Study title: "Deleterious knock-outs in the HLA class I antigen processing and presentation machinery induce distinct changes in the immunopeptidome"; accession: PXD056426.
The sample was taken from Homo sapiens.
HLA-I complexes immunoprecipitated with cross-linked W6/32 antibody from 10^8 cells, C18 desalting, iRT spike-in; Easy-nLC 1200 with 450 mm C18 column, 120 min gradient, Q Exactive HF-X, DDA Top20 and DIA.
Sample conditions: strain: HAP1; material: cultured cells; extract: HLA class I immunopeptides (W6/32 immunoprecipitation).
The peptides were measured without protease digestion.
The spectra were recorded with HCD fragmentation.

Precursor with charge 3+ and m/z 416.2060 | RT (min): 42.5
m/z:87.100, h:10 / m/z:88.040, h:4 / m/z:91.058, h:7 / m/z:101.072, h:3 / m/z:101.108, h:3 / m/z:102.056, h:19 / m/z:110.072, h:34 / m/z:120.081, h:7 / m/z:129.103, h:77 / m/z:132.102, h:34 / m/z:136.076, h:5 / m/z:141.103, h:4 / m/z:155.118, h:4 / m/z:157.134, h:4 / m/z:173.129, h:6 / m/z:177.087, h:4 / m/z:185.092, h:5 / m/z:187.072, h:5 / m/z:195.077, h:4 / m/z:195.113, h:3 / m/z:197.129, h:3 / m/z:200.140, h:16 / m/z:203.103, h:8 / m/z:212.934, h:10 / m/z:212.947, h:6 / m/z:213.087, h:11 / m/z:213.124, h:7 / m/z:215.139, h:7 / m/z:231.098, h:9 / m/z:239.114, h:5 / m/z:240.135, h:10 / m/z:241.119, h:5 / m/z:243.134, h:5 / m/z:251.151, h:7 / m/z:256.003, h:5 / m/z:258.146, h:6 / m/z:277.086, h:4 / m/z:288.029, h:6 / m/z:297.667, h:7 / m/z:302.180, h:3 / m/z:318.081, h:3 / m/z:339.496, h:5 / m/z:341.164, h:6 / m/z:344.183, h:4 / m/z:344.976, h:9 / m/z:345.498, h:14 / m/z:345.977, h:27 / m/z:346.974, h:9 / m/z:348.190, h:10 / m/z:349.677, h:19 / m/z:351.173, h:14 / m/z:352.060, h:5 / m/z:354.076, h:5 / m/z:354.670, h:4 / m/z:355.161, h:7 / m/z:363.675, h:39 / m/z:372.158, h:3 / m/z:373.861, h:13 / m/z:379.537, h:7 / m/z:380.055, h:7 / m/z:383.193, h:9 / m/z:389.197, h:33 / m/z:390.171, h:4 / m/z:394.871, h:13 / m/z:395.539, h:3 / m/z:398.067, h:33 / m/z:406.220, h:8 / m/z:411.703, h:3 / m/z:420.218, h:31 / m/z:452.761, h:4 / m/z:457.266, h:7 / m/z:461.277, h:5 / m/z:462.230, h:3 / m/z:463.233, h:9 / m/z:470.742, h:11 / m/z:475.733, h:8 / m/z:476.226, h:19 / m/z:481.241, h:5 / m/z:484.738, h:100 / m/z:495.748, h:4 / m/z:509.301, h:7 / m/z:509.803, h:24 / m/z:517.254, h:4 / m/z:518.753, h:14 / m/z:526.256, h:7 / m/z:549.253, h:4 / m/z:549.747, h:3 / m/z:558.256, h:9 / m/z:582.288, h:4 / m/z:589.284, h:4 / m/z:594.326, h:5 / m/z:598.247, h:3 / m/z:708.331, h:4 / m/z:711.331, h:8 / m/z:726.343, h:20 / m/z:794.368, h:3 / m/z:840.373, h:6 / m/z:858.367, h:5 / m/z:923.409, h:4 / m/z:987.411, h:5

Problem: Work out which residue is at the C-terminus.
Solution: It is leucine or isoleucine (L/I).

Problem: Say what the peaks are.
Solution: y1 +L 132.102 | b2 +KE 258.146 | b5 +TET 589.284 | b6 +H 726.343 | b6++ 363.675 | b7++ +L 420.218 | b8++ +E 484.738 | b9++ +M[+15.9949] 558.256 | y2-CH4SO 215.139 | y3-CH4SO 344.183 | y3-H2O 390.171 | y4-CH4SO 457.266 | y5-CH4SO 594.326 | b2-H2O 240.135 | b2-NH3 241.119 | b6-H2O 708.331 | b6-H2O++ 354.670 | b6-NH3++ 355.161 | b7-NH3++ 411.703 | b8-H2O++ 475.733 | b8-NH3++ 476.226 | b9-H2O++ 549.253 | b9-NH3++ 549.747 | a1 101.108 | p-CH4SO+++ 394.871 | int ETHL 481.241 | immonium E 102.056 | immonium H 110.072

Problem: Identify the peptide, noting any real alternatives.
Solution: KETETHLEM[+15.9949]L
Conf.: confident
Lower-ranked matches: none